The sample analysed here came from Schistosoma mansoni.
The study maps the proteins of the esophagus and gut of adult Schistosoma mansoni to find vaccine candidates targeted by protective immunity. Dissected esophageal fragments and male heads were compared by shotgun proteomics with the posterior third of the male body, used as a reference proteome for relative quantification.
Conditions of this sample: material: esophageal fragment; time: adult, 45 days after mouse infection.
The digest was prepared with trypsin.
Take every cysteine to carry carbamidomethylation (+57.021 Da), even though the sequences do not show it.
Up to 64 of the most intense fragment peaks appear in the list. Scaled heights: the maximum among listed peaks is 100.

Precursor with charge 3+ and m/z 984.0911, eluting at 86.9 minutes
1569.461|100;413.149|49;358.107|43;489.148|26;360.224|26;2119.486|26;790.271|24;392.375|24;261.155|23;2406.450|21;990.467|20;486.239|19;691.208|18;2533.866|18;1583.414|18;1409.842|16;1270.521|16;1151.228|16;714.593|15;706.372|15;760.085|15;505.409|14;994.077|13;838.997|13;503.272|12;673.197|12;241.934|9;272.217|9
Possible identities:
* [Gln->pyro-Glu]-QDMMSDVIDDAIGDQDDIEDSEAVVNK: 0.90
Formula: C119H188N30O53S2 | Monoisotopic mass: 2949.2379 Da | Precursor error: +4.6 ppm | Explained intensity: 31% | Protein: Snf7-like protein (Bc-2) (Putative breast adenocarcinoma marker) (A0A5K4FDX5) | Species: Schistosoma mansoni | Observed mass: 2949.251 Da | Residues the ladder does not order: Q1-M3, S5-D6, I8-I18, E19-V24, N26-K27
Fragment matches:
261.155	y(2)+
358.107	b(3)+
360.224	y(3)+
489.148	b(4)+
673.197	b(6)-H2O+
691.208	b(6)+
790.271	b(7)+
990.467	y(9)+